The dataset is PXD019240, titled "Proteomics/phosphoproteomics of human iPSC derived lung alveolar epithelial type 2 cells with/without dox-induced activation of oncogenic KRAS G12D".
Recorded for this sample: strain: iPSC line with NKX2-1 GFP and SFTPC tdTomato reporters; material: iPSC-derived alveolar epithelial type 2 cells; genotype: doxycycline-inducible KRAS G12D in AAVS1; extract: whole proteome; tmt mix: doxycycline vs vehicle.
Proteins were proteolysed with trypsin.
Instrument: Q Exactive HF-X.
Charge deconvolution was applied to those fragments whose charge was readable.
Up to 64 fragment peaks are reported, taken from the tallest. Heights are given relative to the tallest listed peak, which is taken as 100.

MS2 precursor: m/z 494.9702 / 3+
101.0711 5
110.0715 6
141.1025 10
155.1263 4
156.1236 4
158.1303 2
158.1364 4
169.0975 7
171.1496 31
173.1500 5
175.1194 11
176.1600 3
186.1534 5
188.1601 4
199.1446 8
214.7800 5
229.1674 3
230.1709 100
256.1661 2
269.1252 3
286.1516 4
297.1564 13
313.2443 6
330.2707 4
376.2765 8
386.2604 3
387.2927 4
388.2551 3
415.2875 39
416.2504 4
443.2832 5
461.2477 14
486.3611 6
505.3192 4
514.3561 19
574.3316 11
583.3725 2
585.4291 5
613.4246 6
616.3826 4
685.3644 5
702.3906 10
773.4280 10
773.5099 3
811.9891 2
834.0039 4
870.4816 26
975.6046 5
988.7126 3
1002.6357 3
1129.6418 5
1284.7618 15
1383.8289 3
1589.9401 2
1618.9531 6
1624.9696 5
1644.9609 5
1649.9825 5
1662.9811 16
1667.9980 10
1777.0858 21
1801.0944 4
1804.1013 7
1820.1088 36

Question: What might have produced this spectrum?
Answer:
- VVGK[+229.1629]PAQLGTQR (near certain, 99%)

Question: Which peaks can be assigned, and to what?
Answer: intact tag (230.1709); a2 (171.1496); y8 (870.4816); int(VGK[+229.1629]) (514.3561); y10 (1284.7618); y4 (461.2477); int(PAQ) (297.1564); y5 (574.3316); y1 (175.1194); y7 (773.4280); y6 (702.3906); b2 (199.1446); b4 (613.4246); y6-NH3 (685.3644); a4 (585.4291); imm Q (101.0711); y2-NH3 (286.1516); y11 (1383.8289); b3 (256.1661)

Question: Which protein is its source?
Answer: 182 kDa tankyrase-1-binding protein (TNKS1BP1, Q9C0C2), residues 824 to 835.